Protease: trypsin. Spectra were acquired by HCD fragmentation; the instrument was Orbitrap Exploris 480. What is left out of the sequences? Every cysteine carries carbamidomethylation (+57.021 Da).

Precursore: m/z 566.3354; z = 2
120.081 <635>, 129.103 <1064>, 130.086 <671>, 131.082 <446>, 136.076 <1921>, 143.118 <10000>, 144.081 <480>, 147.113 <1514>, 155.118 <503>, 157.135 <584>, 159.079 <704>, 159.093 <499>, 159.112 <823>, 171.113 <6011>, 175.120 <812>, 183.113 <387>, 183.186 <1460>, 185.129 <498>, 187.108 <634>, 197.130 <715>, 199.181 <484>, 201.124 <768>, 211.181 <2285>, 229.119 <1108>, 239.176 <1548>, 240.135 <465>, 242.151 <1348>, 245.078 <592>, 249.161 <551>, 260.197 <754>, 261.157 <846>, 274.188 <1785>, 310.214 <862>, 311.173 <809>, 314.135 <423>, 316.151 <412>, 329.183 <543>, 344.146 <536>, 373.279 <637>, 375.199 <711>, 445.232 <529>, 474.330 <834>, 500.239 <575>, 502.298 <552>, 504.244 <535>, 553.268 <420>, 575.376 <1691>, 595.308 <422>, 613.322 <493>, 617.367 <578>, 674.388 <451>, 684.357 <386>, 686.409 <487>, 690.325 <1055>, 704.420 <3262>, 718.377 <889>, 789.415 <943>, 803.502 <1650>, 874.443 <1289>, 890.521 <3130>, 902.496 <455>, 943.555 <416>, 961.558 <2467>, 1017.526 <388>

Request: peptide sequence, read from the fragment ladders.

The precursor, m/z 566.3354 with charge state 2+, has neutral mass 1130.656 Da.

y ions in order from the C-terminus, measured from water plus a proton (19.018):
y1 147.113: +128.095 = K
y2 260.197: +113.084 = L/I
y3 373.279: +113.082 = L/I
y4 474.330: +101.051 = T
y5 575.376: +101.046 = T
y6 704.420: +129.044 = E
y8 890.521: +186.101 = a gap that fits S + V (order open)
y9 961.558: +71.037 = A
How far from the last y ion to MH+? 170.11 = a gap that fits A + V, or G + L/I (order open)

The b ladder begins at 1.007 (a proton) and is read from the N-terminus:
b2 171.113: +170.106 = a gap that fits A + V, or G + L/I (order open)
b3 242.151: +71.038 = A
b4 329.183: +87.032 = S

Joining the ladders at b 329.183 and y 704.420: 99.07 = V

These singly charged ions give only part of the sequence: [170.106]ASVETTLLK. Read L as L or I.

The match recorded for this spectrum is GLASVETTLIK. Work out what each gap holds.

170.106 = GL (calculated 170.106)
The whole peptide comes to 1130.655 Da, against 1130.656 measured.

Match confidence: 0.99
Annotation:
mz,ion
129.10,y1-H2O
130.09,y1-NH3
131.08,internal AS-CO
143.12,a2
147.11,y1
157.14,internal LA-CO
159.08,internal AS
159.11,internal SV-CO
171.11,b2
185.13,internal LA
187.11,internal SV
201.12,internal VE-CO
229.12,internal VE
242.15,b3
260.20,y2
311.17,b4-H2O
316.15,internal SVE
329.18,b4
373.28,y3
445.23,internal ETTL
474.33,y4
575.38,y5
686.41,y6-H2O
704.42,y6
890.52,y8
943.56,y9-H2O
961.56,y9